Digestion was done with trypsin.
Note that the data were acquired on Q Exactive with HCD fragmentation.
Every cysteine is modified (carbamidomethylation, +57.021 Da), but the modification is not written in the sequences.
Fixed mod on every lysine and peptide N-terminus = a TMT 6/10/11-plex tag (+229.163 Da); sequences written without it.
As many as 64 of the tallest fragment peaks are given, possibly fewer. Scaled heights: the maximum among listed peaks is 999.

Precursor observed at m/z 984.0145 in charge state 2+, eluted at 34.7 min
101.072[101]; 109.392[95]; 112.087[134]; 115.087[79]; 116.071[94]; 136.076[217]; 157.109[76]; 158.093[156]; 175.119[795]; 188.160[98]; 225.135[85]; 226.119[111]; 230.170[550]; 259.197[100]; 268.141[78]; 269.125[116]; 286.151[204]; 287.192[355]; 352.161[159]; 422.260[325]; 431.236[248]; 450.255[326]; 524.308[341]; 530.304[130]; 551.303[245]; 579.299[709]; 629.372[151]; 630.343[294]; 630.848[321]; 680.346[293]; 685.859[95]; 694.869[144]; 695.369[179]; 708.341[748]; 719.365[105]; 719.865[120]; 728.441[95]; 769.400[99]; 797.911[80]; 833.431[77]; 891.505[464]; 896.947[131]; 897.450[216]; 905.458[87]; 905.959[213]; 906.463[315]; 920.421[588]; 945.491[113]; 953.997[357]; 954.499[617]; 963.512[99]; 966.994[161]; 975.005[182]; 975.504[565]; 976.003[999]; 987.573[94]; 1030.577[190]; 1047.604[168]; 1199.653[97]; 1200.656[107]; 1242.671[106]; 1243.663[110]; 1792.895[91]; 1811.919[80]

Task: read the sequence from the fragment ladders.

Converting the precursor at m/z 984.0145 (2+) to neutral mass gives 1966.014 Da.

In the y series, reading runs from the C-terminus and begins at water plus a proton (19.018):
y1 175.119: +156.101 = R
y 431.236: +256.117 = a mass that would fit Q + Q
y 530.304: +99.068 = V
y 629.372: +99.068 = V
y 728.441: +99.069 = V
y 891.505: +163.064 = Y
y 1047.604: +156.099 = R
Intact peptide (MH+) less the final y ion: 919.42 = residues not identified by this step

b series read N-terminus first; origin at a proton (1.007):
b1 287.192: +286.185 = G with the terminal +229.16
b2 450.255: +163.063 = Y
b3 579.299: +129.044 = E
b4 708.341: +129.042 = E
b6 920.421: +212.080 = a gap, perhaps D + P
b 1792.895: +872.474 = residues not identified by this step
From the end of the b ladder to the whole peptide (MH+, less water): 156.12 = R

These steps get as far as GYEE[212.080 Da]RYVVV[256.117 Da]R, leaving the gaps open.

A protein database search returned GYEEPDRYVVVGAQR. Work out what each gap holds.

212.080 = PD (calculated 212.080)
256.117 = GAQ (calculated 256.117)
Calculated mass 1966.011 Da; observed 1966.014 Da.

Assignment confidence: confident
Peak identities: 101.072 Imm-Q, 112.087 Imm-R-NH3, 136.076 Imm-Y, 157.109 y1-H2O, 158.093 y1-NH3, 175.119 y1, 230.170 whole tag, 259.197 a1, 286.151 y2-NH3, 287.192 b1, 422.260 a2, 431.236 y4, 450.255 b2, 524.308 y9++, 530.304 y5, 551.303 a3, 579.299 b3, 629.372 y6, 630.343 y11++, 630.848 y11++ isotope, 680.346 a4, 685.859 y12-H2O++, 694.869 y12++, 695.369 y12++ isotope, 708.341 b4, 719.365 b10++, 719.865 b10++ isotope, 728.441 y7, 891.505 y8, 920.421 b6, 975.005 p-H2O++, 975.504 p-NH3++, 976.003 p-NH3++ isotope, 1030.577 y9-NH3, 1047.604 y9, 1242.671 y11-NH3, 1792.895 b14